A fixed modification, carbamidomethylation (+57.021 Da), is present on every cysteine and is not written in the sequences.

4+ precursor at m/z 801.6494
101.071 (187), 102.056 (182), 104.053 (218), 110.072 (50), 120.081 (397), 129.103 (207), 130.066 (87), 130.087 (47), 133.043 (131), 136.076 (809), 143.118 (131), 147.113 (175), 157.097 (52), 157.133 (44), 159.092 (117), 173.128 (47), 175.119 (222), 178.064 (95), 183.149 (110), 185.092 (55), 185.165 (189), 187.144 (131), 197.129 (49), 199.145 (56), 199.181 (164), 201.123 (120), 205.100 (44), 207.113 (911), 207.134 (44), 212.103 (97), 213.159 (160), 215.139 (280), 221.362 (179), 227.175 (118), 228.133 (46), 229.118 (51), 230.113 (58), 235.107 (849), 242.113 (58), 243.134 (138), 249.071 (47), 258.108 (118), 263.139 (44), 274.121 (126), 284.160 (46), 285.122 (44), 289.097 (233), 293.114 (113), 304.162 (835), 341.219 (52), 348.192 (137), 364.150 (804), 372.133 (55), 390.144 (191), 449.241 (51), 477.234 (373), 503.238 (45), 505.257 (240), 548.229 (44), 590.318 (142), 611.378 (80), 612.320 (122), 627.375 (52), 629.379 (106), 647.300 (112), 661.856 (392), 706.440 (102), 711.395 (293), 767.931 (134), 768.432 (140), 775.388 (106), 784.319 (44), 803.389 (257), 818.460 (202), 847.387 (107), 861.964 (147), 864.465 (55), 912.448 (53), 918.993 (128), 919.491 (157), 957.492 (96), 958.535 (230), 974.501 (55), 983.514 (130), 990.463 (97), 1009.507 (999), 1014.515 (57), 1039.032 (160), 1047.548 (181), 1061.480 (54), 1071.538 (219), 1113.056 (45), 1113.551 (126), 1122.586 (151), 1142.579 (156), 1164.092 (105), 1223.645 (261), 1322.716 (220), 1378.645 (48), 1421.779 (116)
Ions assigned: y1 175.12, y2 304.16, y4 548.23, y5 647.30, y6 775.39, y7 912.45, y8 1009.51, y8^2 505.26, y9 1122.59, y10 1223.65, y10^2 612.32, y11 1322.72, y11^2 661.86, y12 1421.78, y12^2 711.40, y13^2 767.93, y14^2 818.46, y15^2 861.96, y16^2 918.99, y17^2 983.51, y18^2 1047.55, y19^2 1113.06, b2 235.11, b3 364.15, b4 477.23, b5 590.32, y17-H2O^2 974.50, y18-NH3^2 1039.03, a2 207.11, a4 449.24, VT-CO internal 173.13, LV-CO internal 185.17, TL-CO internal 187.14, TL-H2O internal 197.13, VV internal 199.15, II-CO internal 199.18, VT internal 201.12, QT-H2O internal 212.10, LV internal 213.16, TL internal 215.14, II internal 227.18, VE internal 229.12, QT internal 230.11, EI internal 243.13, QE internal 258.11, IC internal 274.12, CQ internal 289.10, YE internal 293.11, CQT-H2O internal 372.13, CQT internal 390.14, imm(Q) 101.07, imm(E) 102.06, imm(M) 104.05, imm(H) 110.07, imm(C(cam)) 133.04, imm(Y) 136.08, y13^2+i 768.43, y16^2+i 919.49
Candidate: AYEIICQTMQENSTLVVTLPHKVEDER - secure
Molecular formula: C137H223N37O47S2
Calculated monoisotopic mass: 3202.5638 Da
Share of listed intensity explained: 75%
Bond coverage: 22 of 26
Neutral mass: 3202.568 Da

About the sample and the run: Taxonomy: Homo sapiens. Conditions of this sample: material: liver tissue; method: LC-MS/MS, Q Exactive HF. Digestion of the proteins employed trypsin. Spectra were acquired by HCD fragmentation.